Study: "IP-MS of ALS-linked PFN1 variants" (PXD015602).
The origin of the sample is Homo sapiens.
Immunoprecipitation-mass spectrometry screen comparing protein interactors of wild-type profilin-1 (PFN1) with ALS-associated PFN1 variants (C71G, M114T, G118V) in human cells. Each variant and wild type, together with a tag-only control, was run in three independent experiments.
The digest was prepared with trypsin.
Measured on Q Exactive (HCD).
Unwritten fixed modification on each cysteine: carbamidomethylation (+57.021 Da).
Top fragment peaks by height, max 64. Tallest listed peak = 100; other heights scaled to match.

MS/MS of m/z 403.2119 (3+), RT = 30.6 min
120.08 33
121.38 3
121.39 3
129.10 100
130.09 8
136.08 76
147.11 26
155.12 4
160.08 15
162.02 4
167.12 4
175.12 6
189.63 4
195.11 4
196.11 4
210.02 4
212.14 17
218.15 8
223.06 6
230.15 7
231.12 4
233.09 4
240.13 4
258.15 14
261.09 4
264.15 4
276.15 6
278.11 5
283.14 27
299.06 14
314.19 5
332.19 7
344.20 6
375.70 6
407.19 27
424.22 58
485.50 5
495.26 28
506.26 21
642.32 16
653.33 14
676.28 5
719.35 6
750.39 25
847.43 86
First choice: MTKPPFVMEK, 99%
Molecular formula: C55H90N12O14S2
Calculated monoisotopic mass: 1206.6141 Da
Intensity explained: 64%
Bonds covered: 8 of 9
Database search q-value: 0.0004
Protein: Mitogen-activated protein kinase kinase kinase 20 (MAP3K20, Q9NYL2)
Organism: Homo sapiens
Order not shown by the fragments: M1-T2
Identified fragments: [(120.08, "F immonium"), (129.10, "y1-H2O"), (130.09, "y1-NH3"), (147.11, "y1"), (167.12, "internal PP-CO"), (195.11, "internal PP"), (212.14, "internal TK-H2O"), (230.15, "internal TK"), (231.12, "internal VM"), (233.09, "b2"), (258.15, "y2-H2O"), (261.09, "internal ME"), (276.15, "y2"), (344.20, "internal PFV"), (375.70, "y6 2+"), (407.19, "y3"), (424.22, "y7 2+"), (506.26, "y4"), (653.33, "y5"), (750.39, "y6"), (847.43, "y7")]